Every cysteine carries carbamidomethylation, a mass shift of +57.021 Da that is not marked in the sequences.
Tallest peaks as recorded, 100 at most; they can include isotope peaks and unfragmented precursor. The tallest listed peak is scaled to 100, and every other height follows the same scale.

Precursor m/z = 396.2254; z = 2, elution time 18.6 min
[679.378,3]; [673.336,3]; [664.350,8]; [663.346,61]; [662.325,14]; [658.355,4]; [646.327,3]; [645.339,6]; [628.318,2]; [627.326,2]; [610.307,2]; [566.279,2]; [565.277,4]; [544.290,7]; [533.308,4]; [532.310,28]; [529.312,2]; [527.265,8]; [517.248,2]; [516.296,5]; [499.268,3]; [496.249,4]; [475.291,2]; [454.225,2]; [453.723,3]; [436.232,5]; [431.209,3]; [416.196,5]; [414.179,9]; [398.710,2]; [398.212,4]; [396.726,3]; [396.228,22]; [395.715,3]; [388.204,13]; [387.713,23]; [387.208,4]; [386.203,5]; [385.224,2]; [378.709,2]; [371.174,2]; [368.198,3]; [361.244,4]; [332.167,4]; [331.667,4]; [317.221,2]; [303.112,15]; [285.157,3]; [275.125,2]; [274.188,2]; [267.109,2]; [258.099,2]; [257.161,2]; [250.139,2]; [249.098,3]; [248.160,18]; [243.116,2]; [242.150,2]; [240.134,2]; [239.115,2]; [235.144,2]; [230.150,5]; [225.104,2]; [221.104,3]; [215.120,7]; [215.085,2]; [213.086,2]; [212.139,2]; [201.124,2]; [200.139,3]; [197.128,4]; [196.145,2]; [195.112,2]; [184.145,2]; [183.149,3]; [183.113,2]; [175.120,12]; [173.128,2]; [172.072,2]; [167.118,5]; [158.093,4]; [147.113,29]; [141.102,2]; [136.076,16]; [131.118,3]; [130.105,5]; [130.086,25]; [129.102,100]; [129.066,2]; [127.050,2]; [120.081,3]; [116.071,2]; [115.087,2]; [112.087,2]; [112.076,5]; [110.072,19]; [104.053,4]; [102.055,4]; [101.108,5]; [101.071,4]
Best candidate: KMGNITK
Match confidence: almost certain, 99%
Modified residues: none
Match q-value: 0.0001
Observed mass: 790.436 Da
Order not fixed by the main ion series: none
Labelled peaks: 101.108 a1, 104.053 immonium M, 129.102 y1-H2O, 130.086 y1-NH3, 130.105 y1-H2O isotope, 147.113 y1, 172.072 internal GN, 230.150 y2-H2O, 243.116 b2-NH3, 248.160 y2, 285.157 internal GNI, 303.112 internal MGN, 361.244 y3, 386.203 internal GNIT, 387.713 precursor-NH3++, 396.228 precursor++, 396.726 precursor++ isotope, 414.179 b4-NH3, 416.196 internal MGNI, 431.209 b4, 475.291 y4, 516.296 a5, 527.265 b5-NH3, 532.310 y5, 544.290 b5, 627.326 b6-H2O, 628.318 b6-NH3, 645.339 b6, 646.327 y6-NH3, 663.346 y6, 664.350 y6 isotope

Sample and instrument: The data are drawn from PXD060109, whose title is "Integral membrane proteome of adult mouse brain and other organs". Origin (species): Mus musculus. The digest was prepared with trypsin.